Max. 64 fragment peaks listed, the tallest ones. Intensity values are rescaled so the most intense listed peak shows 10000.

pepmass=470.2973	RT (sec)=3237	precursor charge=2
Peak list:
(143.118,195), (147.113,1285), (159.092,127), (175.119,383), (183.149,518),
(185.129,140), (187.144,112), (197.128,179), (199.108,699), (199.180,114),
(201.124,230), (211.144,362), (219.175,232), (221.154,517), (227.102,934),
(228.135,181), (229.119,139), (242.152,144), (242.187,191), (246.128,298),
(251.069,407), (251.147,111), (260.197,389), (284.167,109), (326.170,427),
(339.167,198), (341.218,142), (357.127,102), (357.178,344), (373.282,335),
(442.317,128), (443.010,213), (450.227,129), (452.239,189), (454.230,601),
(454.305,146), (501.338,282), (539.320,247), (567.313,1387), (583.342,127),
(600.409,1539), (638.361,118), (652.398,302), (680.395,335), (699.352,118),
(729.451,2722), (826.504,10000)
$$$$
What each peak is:
147.113: y1 +K
260.197: y2 +L
373.282: y3 +L
501.338: y4 +Q
600.409: y5 +V
729.451: y6 +E
826.504: y7 +P
211.144: b2 +LP
567.313: b5 +EVQ
680.395: b6 +L
242.187: y2-18
183.149: a2
539.320: a5
652.398: a6
199.108: internal PE-28
201.124: internal EV-28
227.102: internal PE
228.135: internal VQ
229.119: internal EV
242.152: internal QL
326.170: internal PEV
339.167: internal EVQ-18
341.218: internal VQL
357.178: internal EVQ
454.230: internal PEVQ
454.305: internal VQLL
Best hit: LPEVQLLK
Posterior probability: 99%
Other candidates: -
Modifications: none; Calculated mass: 938.5801 Da; Share of listed intensity explained: 86%; Protein match: Periaxin (PRX, Q9BXM0); Position in protein: 517-524; Protein's organism: Homo sapiens; Observed mass: 938.580 Da; Order taken from the database: none

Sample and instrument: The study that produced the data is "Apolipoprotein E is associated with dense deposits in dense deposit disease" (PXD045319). Material from Homo sapiens was analysed. Proteolysis was carried out with trypsin.